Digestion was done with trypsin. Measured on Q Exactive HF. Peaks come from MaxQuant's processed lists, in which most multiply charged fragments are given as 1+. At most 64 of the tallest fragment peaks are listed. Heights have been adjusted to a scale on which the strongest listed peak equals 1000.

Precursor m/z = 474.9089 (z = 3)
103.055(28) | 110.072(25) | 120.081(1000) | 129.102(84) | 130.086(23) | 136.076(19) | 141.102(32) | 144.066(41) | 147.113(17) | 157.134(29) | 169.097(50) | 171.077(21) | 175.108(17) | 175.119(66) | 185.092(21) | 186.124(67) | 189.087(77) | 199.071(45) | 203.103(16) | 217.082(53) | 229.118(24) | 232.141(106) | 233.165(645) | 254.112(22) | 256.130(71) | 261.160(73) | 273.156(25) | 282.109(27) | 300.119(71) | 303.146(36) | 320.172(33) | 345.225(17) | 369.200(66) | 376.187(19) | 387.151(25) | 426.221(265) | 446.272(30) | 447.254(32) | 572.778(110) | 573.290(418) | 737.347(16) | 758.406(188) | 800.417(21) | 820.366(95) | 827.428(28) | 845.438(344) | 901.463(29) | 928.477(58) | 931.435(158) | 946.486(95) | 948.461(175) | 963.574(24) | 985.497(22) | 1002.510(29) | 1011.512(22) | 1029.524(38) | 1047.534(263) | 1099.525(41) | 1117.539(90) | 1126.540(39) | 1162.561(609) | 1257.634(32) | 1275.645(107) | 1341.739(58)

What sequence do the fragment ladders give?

Precursor m/z 474.9089 at 3+ works out to 1421.705 Da neutral mass.

Beginning at water plus a proton (19.018), read the y ions from the C-terminus:
y1 175.119: +156.101 = R
y2 232.141: +57.022 = G
y3 369.200: +137.059 = H
y4 426.221: +57.021 = G
y5 573.290: +147.069 = F
y6 758.406: +185.116 = K(+57.02)
y7 845.438: +87.032 = S
y8 946.486: +101.048 = T
y9 1047.534: +101.048 = T
y10 1162.561: +115.027 = D
y11 1275.645: +113.084 = L/I
The whole peptide (MH+) lies 147.07 above the last y ion, matching F

b series, read from the N-terminus, beginning at a proton (1.007):
b2 261.160: +260.153 = a mass that would fit F + L/I
b3 376.187: +115.027 = D

Assigned peptide FIDTTSK(+57.02)FGHGR, theoretical mass 1421.705 Da. Caveat: nothing in these steps tells L from I.

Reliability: 0.90
Marked peaks:
m/z 175.119: y1
m/z 232.141: y2
m/z 369.200: y3
m/z 426.221: y4
m/z 573.290: y5
m/z 758.406: y6
m/z 845.438: y7
m/z 946.486: y8
m/z 1047.534: y9
m/z 1162.561: y10
m/z 1275.645: y11
m/z 261.160: b2
m/z 376.187: b3
m/z 827.428: y7-H2O
m/z 928.477: y8-H2O
m/z 1029.524: y9-H2O
m/z 572.778: y10-H2O++
m/z 1257.634: y11-H2O
m/z 233.165: a2
m/z 171.077: int(TS-H2O)
m/z 175.108: int(TT-CO)
m/z 185.092: int(TT-H2O)
m/z 189.087: int(TS)
m/z 199.071: int(DT-H2O)
m/z 203.103: int(TT)
m/z 217.082: int(DT)
m/z 229.118: int(ID)
m/z 273.156: int(SK(+57.02))
m/z 110.072: imm H
m/z 120.081: imm F